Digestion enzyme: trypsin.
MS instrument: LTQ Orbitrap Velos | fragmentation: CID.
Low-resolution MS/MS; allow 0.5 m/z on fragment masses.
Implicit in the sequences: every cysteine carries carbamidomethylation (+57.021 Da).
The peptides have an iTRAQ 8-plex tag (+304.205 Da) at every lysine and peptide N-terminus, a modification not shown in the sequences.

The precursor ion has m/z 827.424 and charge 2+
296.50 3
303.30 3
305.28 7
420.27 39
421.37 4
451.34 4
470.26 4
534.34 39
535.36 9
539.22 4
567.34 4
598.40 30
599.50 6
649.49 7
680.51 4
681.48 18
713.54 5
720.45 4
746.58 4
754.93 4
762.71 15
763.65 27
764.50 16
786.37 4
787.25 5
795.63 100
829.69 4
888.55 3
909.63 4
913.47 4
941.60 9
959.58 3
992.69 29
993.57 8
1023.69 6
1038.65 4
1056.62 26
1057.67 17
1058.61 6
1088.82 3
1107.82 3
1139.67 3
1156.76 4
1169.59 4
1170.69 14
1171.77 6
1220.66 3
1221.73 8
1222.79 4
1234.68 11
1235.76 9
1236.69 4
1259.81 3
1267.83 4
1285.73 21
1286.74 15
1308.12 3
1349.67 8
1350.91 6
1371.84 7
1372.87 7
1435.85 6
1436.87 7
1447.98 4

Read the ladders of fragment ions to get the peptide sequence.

Since the precursor at m/z 827.424 has charge 2+, its neutral mass is 1652.833 Da.

y ladder (C-terminus first), start = water + proton (19.018):
y1 451.34: +432.32 = K(+304.21)
y2 598.40: +147.06 = possibly F, or M(+15.99)
y3 713.54: +115.14 = D
y(n) 1234.68: +521.14 = a gap, not read here
From: last y ion; to: whole peptide (MH+); difference: 419.16 = D with the terminal +304.21

From a start of one proton (1.007), the b ions read from the N-terminal end:
b1 420.27: +419.26 = D with the terminal +304.21
b2 567.34: +147.07 = F
b3 681.48: +114.14 = N
b5 941.60: +260.12 = a gap, perhaps E + M, or F + L/I, or L/I + M(+15.99), or P + Y
b6 1056.62: +115.02 = D
Delta (MH+ - H2O - last b): 579.21 = a gap, perhaps F + K(+304.21), or K(+304.21) + M(+15.99)

That gives DFN<260.12>D<147.06>K; these steps do not settle the rest.

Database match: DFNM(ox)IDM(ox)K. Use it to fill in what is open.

- M(ox)I: calculated 260.119, observed 260.12
- M(ox): calculated 147.035, observed 147.06
The peptide's calculated mass is 1652.836 Da.

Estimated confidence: very strong
Peak identities:
- 451.34: y1
- 598.40: y2
- 713.54: y3
- 1234.68: y7
- 420.27: b1
- 567.34: b2
- 681.48: b3
- 941.60: b5
- 1056.62: b6
- 1038.65: b6-H2O
- 421.37: b1 M+1
- 599.50: y2 M+1
- 1057.67: b6 M+1
- 1235.76: y7 M+1